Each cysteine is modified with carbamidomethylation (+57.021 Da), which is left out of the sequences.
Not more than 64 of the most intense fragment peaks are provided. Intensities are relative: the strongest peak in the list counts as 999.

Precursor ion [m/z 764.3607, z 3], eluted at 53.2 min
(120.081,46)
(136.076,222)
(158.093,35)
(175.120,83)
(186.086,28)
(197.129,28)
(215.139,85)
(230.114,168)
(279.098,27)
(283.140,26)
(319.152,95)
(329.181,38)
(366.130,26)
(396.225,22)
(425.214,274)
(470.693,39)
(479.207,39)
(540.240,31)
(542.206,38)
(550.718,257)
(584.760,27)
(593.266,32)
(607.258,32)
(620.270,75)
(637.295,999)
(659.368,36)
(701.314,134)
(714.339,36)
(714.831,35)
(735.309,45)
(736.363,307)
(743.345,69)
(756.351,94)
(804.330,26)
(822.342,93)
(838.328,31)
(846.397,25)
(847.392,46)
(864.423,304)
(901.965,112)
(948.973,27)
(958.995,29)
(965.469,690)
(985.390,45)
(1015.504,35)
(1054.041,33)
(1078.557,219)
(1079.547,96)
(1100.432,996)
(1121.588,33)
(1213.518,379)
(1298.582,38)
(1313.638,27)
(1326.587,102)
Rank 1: FDRDSNSYDIITQVPDSYR (confident, 99%)
Modified residues: none | Formula: C99H147N27O36 | Error: +4.4 ppm | Share of listed intensity explained: 84% | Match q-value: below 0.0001 | Protein match: AcrB/AcrD/AcrF multidrug efflux protein (BruAb1_1094, Q57D49) | Residues: 736-754 | Observed mass: 2290.060 Da | Residues whose order the peaks leave open: F1-N6, S17-Y18
Peak identities: immonium F at 120.081, immonium Y at 136.076, y1-NH3 at 158.093, y1 at 175.120, internal VP at 197.129, internal IT at 215.139, internal TQ at 230.114, internal YD at 279.098, y5++ at 319.152, internal TQV at 329.181, internal SYD at 366.130, y3 at 425.214, y4 at 540.240, b9-NH3++ at 542.206, b9++ at 550.718, b10++ at 607.258, y5-NH3 at 620.270, y5 at 637.295, b6 at 735.309, y6 at 736.363, b7-H2O at 804.330, b7 at 822.342, y7-NH3 at 847.392, y7 at 864.423, y8 at 965.469, b8 at 985.390, y9 at 1078.557, b9 at 1100.432, b10 at 1213.518, b11 at 1326.587

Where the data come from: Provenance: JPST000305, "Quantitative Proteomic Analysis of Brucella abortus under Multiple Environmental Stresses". The sample originates from Brucella abortus. Sample conditions: strain: 104-M; material: cells. Proteolysis was carried out with trypsin. These spectra were measured on Q Exactive.